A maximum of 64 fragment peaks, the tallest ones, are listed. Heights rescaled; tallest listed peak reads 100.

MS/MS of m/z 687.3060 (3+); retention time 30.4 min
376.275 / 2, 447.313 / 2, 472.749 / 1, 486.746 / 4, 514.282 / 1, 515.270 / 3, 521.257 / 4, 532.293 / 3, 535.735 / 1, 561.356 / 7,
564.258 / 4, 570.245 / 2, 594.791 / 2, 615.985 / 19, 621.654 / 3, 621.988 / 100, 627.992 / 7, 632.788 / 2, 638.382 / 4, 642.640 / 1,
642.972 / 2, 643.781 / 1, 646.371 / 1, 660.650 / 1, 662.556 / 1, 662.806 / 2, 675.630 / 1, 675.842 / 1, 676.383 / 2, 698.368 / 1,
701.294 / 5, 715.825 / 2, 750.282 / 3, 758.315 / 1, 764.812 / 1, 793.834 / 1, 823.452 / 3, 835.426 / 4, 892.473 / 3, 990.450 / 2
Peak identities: 376.28: y1 | 447.31: y2 | 486.75: b7-98^2+ | 514.28: b3-18 | 515.27: b3-17 | 532.29: b3 | 535.74: b7^2+ | 561.36: y3 | 564.26: y7^2+ | 570.25: b8-98^2+ | 632.79: y8^2+ | 643.78: b9-98^2+ | 676.38: y4 | 698.37: b5-98 | 701.29: b10-98^2+ | 715.83: y10-98^2+ | 750.28: b10^2+ | 758.32: b11-98^2+ | 764.81: y10^2+ | 793.83: b12-98^2+ | 823.45: y5 | 835.43: b6-98 | 892.47: y6-98 | 990.45: y6
Candidate sequences:
* (tmt)-SNTPS(ph)HHS(ph)FDNAK(tmt) (confidence 95%)
Modifications: a TMT 6/10/11-plex tag on the N-terminus, phosphorylation on S5, phosphorylation on S8 and a TMT 6/10/11-plex tag on K13
Chemical formula: C76[13C]8H130N22[15N]2O32P2
Precursor mass error: -0.3 ppm
Explained intensity: 28%
Protein match: GYF domain-containing protein (PF3D7_0604500, C6KSP3)
Species: Plasmodium falciparum
Measured neutral mass: 2058.896 Da
Stretches of unproven order: S1-T3, P4-S5

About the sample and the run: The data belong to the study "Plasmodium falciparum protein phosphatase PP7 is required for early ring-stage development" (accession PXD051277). Species: Plasmodium falciparum 3D7. Saponin-lysed schizont pellets, urea lysis, LysC/trypsin digestion, TMT10plex labelling and pooling, SMOAC (TiO2 then Fe-NTA) phosphopeptide enrichment, basic reversed-phase fractionation; Orbitrap Eclipse with HCD MS2 or SPS-MS3 acquisition. Conditions of this sample: strain: 3D7 DiCre PP7-HA:loxP; material: schizonts (saponin-lysed parasite pellet); medium: RPMI 1640 with Albumax II in human erythrocytes; extract: SMOAC phosphopeptide enrichment, basic reversed-phase fractionation; tmt channels: vehicle (DMSO) vs rapamycin-induced PP7 disruption, 5 each; fraction: fraction 4. Protein digestion was performed with trypsin. Spectra from Orbitrap Eclipse, fragmentation method CID.